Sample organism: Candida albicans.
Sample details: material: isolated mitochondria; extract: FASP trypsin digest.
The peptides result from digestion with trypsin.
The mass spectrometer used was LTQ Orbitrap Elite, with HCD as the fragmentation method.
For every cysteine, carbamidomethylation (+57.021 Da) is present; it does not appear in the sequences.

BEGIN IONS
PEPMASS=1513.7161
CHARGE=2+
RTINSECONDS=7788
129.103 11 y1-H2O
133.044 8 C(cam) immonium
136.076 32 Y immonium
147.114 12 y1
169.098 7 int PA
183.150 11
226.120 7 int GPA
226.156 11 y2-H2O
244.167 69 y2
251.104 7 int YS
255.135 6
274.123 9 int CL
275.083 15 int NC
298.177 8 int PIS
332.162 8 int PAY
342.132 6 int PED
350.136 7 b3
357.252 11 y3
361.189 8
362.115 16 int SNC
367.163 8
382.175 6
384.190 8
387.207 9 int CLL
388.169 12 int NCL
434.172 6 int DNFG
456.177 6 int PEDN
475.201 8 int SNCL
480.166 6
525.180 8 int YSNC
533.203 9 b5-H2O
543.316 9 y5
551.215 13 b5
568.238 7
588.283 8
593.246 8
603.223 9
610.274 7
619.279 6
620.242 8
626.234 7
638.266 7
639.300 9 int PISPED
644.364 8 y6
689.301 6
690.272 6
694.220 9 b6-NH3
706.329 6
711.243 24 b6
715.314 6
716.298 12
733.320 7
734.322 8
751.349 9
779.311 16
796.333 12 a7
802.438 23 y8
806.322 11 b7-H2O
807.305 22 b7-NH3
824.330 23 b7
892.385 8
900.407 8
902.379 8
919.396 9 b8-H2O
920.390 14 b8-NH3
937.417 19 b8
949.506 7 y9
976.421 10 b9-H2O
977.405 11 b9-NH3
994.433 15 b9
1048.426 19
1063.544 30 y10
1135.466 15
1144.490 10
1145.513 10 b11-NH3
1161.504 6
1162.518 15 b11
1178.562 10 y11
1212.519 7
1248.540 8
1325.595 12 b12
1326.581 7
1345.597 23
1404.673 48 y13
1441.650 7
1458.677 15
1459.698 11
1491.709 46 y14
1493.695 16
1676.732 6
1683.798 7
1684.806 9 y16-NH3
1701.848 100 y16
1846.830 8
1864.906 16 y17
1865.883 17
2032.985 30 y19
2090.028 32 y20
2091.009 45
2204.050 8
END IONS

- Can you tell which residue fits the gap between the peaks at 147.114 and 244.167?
  The spacing comes out at 97.053. That corresponds to proline (P), residue mass 97.053.

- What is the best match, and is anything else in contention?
  1) ADYSNCLLGPAYPISPEDNFGTTADIPK (prob. 0.99)

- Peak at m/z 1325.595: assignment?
  m/z: 1325.595 | Ion: b12 | Description: the first 12 residues (ADYSNCLLGPAY), charge 1+

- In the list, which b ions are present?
  b3, b5, b6, b7, b8, b9, b11 and b12.

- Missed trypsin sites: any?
  No, none.